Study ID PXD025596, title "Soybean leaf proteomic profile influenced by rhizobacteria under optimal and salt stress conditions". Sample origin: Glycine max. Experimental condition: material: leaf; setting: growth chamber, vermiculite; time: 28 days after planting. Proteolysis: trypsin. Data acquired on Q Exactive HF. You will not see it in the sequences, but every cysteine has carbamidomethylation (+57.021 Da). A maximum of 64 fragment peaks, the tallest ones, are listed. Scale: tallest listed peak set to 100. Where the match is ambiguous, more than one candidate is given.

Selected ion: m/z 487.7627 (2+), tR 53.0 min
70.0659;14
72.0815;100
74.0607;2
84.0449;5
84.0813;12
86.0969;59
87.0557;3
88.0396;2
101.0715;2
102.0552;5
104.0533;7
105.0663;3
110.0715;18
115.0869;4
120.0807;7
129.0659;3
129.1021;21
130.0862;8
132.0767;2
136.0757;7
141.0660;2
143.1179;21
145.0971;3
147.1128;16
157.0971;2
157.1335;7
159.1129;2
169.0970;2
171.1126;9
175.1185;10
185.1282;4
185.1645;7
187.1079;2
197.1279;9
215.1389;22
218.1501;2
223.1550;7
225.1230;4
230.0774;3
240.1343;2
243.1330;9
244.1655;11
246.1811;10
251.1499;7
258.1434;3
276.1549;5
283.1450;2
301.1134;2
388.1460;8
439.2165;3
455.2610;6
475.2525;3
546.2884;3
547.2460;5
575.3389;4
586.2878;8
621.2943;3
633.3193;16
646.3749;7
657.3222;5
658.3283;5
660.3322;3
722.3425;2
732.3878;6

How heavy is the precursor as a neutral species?
973.511 Da, found by subtracting 1.00728 from the m/z and multiplying the difference by 2.

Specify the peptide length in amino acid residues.
Number of residues: 9.

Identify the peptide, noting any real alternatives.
{"ELVSANDVK": 0.99}

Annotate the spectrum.
147.11 (y1+), 246.18 (y2+), 475.25 (y4+), 546.29 (y5+), 633.32 (y6+), 732.39 (y7+), 243.13 (b2+), 129.10 (y1-H2O+), 130.09 (y1-NH3+), 225.12 (b2-H2O+), 102.06 (a1+), 215.14 (a2+), 159.11 (internal VS-CO), 169.10 (internal VS-H2O), 187.11 (internal VS), 230.08 (internal ND), 240.13 (internal VSA-H2O), 258.14 (internal VSA), 301.11 (internal AND), 388.15 (internal SAND), 72.08 (Imm-V), 84.04 (Imm-E-H2O), 84.08 (Imm-K-NH3), 86.10 (Imm-L/I), 87.06 (Imm-N), 88.04 (Imm-D)

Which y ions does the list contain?
y1, y2, y4, y5, y6 and y7.

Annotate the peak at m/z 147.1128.
That's y1+ at m/z 147.1128, in other words the last residue (K), charge 1+.

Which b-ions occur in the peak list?
b2.